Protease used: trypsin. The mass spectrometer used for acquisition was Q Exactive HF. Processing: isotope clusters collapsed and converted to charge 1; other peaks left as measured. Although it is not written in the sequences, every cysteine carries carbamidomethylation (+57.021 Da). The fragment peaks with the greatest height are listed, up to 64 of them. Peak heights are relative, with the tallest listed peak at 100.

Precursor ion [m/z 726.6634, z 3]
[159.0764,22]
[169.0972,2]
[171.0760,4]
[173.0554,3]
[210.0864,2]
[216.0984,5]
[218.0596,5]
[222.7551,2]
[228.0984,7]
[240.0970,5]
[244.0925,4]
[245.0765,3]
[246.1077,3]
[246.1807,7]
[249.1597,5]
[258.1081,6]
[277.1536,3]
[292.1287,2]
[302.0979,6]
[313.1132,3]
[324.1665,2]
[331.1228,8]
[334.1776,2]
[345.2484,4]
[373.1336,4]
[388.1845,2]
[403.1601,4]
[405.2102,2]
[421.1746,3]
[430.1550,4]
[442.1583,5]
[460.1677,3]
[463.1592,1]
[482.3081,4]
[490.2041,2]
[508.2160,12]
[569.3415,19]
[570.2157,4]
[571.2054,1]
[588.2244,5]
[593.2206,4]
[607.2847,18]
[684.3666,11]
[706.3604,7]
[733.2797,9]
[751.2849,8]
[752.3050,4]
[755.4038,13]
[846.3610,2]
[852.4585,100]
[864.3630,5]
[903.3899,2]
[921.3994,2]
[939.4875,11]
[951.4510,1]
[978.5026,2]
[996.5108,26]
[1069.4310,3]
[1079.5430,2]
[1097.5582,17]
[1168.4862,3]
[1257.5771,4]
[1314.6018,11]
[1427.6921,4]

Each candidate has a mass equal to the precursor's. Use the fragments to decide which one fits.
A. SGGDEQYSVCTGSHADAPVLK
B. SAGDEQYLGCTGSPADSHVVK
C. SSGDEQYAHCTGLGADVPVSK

The answer is B.

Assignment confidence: confident, 99%
Peaks accounted for:
* 159.0764 = b2
* 169.0972 = PA internal
* 173.0554 = GD internal
* 216.0984 = b3
* 218.0596 = GC internal
* 228.0984 = TGS-H2O internal
* 240.0970 = EQ-H2O internal
* 244.0925 = AGD internal
* 245.0765 = DE internal
* 246.1077 = TGS internal
* 246.1807 = y2
* 249.1597 = YL-CO internal
* 258.1081 = EQ internal
* 277.1536 = YL internal
* 292.1287 = QY internal
* 302.0979 = GDE internal
* 313.1132 = b4-H2O
* 324.1665 = SHV internal
* 331.1228 = b4
* 334.1776 = y6-NH3^2
* 345.2484 = y3
* 373.1336 = DEQ internal
* 403.1601 = EQY-H2O internal
* 405.2102 = QYL internal
* 421.1746 = EQY internal
* 430.1550 = GDEQ internal
* 442.1583 = b5-H2O
* 460.1677 = b5
* 482.3081 = y4
* 508.2160 = PADSH internal
* 569.3415 = y5
* 570.2157 = b6-H2O
* 571.2054 = b6-NH3
* 588.2244 = b6
* 607.2847 = PADSHV internal
* 684.3666 = y6
* 733.2797 = b7-H2O
* 751.2849 = b7
* 755.4038 = y7
* 846.3610 = b8-H2O
* 852.4585 = y8
* 864.3630 = b8
* 903.3899 = b9-H2O
* 921.3994 = b9
* 939.4875 = y9
* 978.5026 = y10-H2O
* 996.5108 = y10
* 1079.5430 = y11-H2O
* 1097.5582 = y11
* 1257.5771 = y12
* 1314.6018 = y13
* 1427.6921 = y14